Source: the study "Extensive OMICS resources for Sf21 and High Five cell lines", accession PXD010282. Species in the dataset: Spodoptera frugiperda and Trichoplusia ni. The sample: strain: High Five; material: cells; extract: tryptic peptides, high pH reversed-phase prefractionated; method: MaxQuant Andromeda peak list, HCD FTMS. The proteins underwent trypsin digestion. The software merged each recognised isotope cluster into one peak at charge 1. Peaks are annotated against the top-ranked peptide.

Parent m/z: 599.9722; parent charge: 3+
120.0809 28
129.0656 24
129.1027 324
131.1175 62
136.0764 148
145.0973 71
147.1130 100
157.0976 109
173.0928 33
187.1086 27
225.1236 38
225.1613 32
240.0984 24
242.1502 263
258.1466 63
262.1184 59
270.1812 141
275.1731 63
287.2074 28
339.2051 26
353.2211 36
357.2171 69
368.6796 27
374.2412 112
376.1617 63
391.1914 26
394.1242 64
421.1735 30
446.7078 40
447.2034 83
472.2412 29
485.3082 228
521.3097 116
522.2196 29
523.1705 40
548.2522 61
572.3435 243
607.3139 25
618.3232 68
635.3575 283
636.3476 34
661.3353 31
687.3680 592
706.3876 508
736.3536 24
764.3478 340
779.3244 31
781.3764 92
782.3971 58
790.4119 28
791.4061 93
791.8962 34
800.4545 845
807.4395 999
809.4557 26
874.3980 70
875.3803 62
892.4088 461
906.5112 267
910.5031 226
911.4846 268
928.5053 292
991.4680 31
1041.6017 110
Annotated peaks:
  807.4395 y7
  706.3876 y6
  892.4088 b7
  764.3478 b6
  129.1027 y1-H2O
  635.3575 y5
  906.5112 y8
  136.0764 immonium Y
  521.3097 y4
  374.2412 y3
  147.1130 y1
  447.2034 internal ANFN
  145.0973 internal TA-CO
  874.3980 b7-H2O
  357.2171 b3
  618.3232 y5-NH3
  394.1242 internal DDY
  376.1617 internal NFN
  875.3803 b7-NH3
  262.1184 internal NF
  446.7078 b7++
  523.1705 internal DDYE
  173.0928 internal TA
  225.1613 b2-NH3
  991.4680 b8
  421.1735 internal YEQ
  522.2196 internal KDDY
  472.2412 b4
  120.0809 immonium F
  790.4119 y7-NH3
  339.2051 b3-H2O
  736.3536 a6
Interpretation: LKDDYEQVTANFNIK (prob. 99%)
PTMs: none
Chemical formula: C80H124N20O27
Precursor mass error: +0.2 ppm
Intensity explained: 52%
From protein: CAP-Gly domain-containing linker protein 1-like isoform X1 (LOC113491690, A0A7E5V8H7)
Protein positions: 848-862
Order taken from the database: L1-D3, Y5-E6, N13-I14